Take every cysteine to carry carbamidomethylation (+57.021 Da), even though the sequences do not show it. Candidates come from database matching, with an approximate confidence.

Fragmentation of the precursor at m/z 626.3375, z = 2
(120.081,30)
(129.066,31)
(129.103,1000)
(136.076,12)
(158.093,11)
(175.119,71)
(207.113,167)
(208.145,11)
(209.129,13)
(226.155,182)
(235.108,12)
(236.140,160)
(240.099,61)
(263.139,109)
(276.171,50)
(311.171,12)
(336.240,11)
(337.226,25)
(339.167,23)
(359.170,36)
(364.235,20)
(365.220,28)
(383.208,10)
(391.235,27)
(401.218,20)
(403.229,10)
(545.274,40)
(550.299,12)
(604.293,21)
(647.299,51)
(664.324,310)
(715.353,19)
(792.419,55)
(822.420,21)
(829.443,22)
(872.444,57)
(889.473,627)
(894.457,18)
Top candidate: SFKPKPFNMR
Estimated confidence: very high
Precursor error: +0.8 ppm
Bond coverage: 5 of 9
From protein: Acid-sensing ion channel 1 (ASIC1, P78348)
Position in protein: 146-155
Protein's organism: Homo sapiens
Measured neutral mass: 1250.660 Da
Ion assignments: 120.08 [imm. F], 158.09 [y1-NH3], 175.12 [y1], 207.11 [a2], 226.16 [internal-KP], 235.11 [b2], 276.17 [internal-FK], 359.17 [internal-PFN], 647.30 [y5-NH3], 664.32 [y5], 792.42 [y6], 872.44 [y7-NH3], 889.47 [y7]

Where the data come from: The sample originates from Homo sapiens. Cleaved with trypsin. Fragment ions were generated by HCD.